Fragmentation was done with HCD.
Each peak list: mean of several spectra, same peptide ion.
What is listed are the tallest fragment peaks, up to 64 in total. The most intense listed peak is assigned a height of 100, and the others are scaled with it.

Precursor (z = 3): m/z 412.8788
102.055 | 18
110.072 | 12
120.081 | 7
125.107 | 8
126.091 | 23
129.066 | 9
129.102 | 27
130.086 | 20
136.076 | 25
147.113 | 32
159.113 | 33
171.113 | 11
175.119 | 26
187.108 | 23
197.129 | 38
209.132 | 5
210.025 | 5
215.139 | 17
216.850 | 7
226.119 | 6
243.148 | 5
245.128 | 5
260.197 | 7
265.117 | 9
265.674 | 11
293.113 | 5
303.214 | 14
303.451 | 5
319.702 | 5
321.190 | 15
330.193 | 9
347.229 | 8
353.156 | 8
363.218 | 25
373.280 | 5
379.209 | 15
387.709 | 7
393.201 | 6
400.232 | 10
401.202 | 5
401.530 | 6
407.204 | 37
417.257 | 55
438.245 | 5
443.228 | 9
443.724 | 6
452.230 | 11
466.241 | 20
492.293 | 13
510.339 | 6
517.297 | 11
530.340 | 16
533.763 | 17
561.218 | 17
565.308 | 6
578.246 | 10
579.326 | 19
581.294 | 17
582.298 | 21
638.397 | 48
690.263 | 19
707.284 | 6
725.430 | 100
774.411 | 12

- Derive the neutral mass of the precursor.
  1235.615 Da, found by subtracting 1.00728 from the m/z and multiplying the difference by 3.

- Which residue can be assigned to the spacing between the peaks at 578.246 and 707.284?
  The difference is 129.038, which corresponds to glutamate (E), residue mass 129.043.

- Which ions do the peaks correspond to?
  175.12 y1 +R
303.21 y2 +K
417.26 y3 +N
209.13 y3^2
530.34 y4 +I
265.67 y4^2
330.19 y5^2 +E
774.41 y6 +D
387.71 y6^2
452.23 y7^2 +E
578.25 b4
707.28 b5 +E
400.23 y3-NH3
321.19 y5-H2O^2
443.23 y7-H2O^2
561.22 b4-NH3
690.26 b5-NH3
407.20 parent-NH3^3
102.06 imm. E
136.08 imm. Y
443.72 y7-H2O^2 isotope

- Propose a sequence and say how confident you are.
  KY[Acetyl]EDEINKR (very strong, 99%)